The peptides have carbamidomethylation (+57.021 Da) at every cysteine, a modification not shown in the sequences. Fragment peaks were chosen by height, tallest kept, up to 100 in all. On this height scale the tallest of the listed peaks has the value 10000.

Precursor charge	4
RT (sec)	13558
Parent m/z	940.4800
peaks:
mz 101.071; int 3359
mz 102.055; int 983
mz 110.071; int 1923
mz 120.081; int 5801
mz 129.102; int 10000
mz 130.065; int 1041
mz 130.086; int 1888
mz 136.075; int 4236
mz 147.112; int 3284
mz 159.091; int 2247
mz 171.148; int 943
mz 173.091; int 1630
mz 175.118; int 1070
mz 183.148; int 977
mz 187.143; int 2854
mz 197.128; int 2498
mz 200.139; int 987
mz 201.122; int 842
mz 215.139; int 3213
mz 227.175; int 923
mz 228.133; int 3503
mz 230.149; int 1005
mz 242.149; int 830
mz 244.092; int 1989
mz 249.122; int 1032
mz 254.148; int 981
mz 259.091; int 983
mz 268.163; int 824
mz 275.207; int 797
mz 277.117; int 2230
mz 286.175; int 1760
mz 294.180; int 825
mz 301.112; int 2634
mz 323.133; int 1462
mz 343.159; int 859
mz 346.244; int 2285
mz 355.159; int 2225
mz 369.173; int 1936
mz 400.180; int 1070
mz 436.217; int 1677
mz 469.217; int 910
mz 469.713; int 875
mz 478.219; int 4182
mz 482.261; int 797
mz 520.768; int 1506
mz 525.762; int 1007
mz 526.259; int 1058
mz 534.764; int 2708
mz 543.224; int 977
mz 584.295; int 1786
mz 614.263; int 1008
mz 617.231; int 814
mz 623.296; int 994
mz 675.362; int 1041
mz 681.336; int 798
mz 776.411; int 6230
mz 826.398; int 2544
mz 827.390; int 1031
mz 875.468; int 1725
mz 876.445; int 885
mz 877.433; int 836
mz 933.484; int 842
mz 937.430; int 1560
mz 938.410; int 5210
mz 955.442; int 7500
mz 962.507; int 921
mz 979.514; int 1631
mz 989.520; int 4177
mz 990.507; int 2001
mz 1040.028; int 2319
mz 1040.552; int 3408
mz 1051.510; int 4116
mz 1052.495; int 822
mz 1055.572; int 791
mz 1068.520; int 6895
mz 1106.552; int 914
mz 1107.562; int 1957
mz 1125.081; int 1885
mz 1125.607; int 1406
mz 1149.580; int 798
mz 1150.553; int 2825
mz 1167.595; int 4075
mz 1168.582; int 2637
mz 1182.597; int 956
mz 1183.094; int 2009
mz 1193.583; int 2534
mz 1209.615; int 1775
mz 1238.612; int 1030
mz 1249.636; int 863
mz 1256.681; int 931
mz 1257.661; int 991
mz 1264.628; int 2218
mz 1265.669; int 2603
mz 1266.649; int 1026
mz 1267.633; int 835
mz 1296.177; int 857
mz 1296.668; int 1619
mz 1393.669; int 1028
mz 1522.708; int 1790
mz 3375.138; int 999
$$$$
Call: QLNHFWEIVVQ(deam)DGITLITKEEASGSSVTAEEAKK
Confidence: possible
Close rivals: QLNHFWEIVVQDGITLITKEEASGSSVTAEEAKK selected as M+1 - possible
Protein: X-ray repair cross-complementing protein 5 (XRCC5, P13010); Residues: 670-703; Taxon: Homo sapiens; Measured neutral mass: 3757.891 Da
Ion assignments (first sequence):
147.112,y1
275.207,y2
346.244,y3
675.362,y6
776.411,y7
875.468,y8
962.507,y9
1106.552,y11
1193.583,y12
1264.628,y13
1393.669,y14
1522.708,y15
876.445,y17 2+
989.520,y19 2+
1040.028,y20 2+
1125.081,y22 2+
1182.597,y23 2+
1296.668,y25 2+
1040.552,y29 3+
242.149,b2
826.398,b6
955.442,b7
478.219,b7 2+
1068.520,b8
534.764,b8 2+
1167.595,b9
584.295,b9 2+
1266.649,b10
129.102,y1-H2O
130.086,y1-NH3
1238.612,y24-NH3 2+
623.296,b5-NH3
937.430,b7-H2O
938.410,b7-NH3
469.217,b7-H2O 2+
469.713,b7-NH3 2+
1051.510,b8-NH3
525.762,b8-H2O 2+
526.259,b8-NH3 2+
1149.580,b9-H2O
1150.553,b9-NH3
1249.636,b10-NH3
101.071,a1
173.091,int. TA
187.143,int. IT-CO
197.128,int. IT-H2O
200.139,int. AK
201.122,int. VT
215.139,int. IT
227.175,int. LI
228.133,int. LN
230.149,int. TK
259.091,int. EE
102.055,imm. E
110.071,imm. H
120.081,imm. F
159.091,imm. W
1183.094,y23 2+ isotope

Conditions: Source organism: Homo sapiens. Digestion enzyme: trypsin. The peptide ions were fragmented by HCD.